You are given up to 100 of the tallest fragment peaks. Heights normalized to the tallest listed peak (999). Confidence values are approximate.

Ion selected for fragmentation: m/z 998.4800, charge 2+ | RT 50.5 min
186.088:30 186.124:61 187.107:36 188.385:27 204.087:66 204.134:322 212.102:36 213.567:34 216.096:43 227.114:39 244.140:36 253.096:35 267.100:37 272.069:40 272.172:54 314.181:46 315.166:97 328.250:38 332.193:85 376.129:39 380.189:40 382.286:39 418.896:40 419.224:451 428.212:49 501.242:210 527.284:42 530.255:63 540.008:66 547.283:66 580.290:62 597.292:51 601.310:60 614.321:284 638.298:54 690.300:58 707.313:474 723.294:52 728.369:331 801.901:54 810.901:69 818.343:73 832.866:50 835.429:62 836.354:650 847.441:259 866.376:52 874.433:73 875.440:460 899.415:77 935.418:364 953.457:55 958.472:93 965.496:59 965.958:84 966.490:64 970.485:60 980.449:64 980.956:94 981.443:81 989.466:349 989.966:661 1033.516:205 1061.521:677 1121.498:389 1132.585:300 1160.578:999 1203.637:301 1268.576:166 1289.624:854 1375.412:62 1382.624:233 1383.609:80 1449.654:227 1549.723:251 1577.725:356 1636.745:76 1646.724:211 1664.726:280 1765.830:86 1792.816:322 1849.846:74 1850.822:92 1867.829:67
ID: SRQEINFWVEC(cam)QSQGK
Confidence: 99%
Chemical formula: C85H130N26O28S | Calculated mass: 1994.9269 Da | Taxon: Homo sapiens | Observed mass: 1994.945 Da | Order taken from the database: S1-R2, Q3-E4
Ions assigned:
| m/z | ion |
|---|---|
| 204.134 | y2 |
| 332.193 | y3 |
| 419.224 | y4 |
| 547.283 | y5 |
| 707.313 | y6 |
| 836.354 | y7 |
| 935.418 | y8 |
| 1121.498 | y9 |
| 1268.576 | y10 |
| 1382.624 | y11 |
| 244.140 | b2 |
| 501.242 | b4 |
| 614.321 | b5 |
| 728.369 | b6 |
| 875.440 | b7 |
| 1061.521 | b8 |
| 1160.578 | b9 |
| 1289.624 | b10 |
| 1449.654 | b11 |
| 1577.725 | b12 |
| 1664.726 | b13 |
| 832.866 | b13^2 |
| 1792.816 | b14 |
| 1849.846 | b15 |
| 186.124 | y2-H2O |
| 187.107 | y2-NH3 |
| 314.181 | y3-H2O |
| 315.166 | y3-NH3 |
| 530.255 | y5-NH3 |
| 690.300 | y6-NH3 |
| 818.343 | y7-H2O |
| 227.114 | b2-NH3 |
| 597.292 | b5-NH3 |
| 1646.724 | b13-H2O |
| 847.441 | a7 |
| 1033.516 | a8 |
| 1132.585 | a9 |
| 1549.723 | a12 |
| 1636.745 | a13 |
| 989.466 | parent-H2O^2 |
| 989.966 | parent-NH3^2 |
| 186.088 | internal QG |
| 216.096 | internal QS |
| 376.129 | internal C(cam)QS |

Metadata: Source organism: Homo sapiens. The study asks which proteins released by acute myeloid leukemia blasts, as soluble secretome or in extracellular vesicles such as exosomes, might mediate apoptosis resistance in the bone marrow microenvironment. This part holds Q Exactive runs of AML exosome preparations. Conditions of this sample: material: exosomes (extracellular vesicles) from AML blasts; clinical group: acute myeloid leukemia; method: LC-MS/MS, Q Exactive. The peptides result from digestion with trypsin. Spectra were acquired by HCD fragmentation.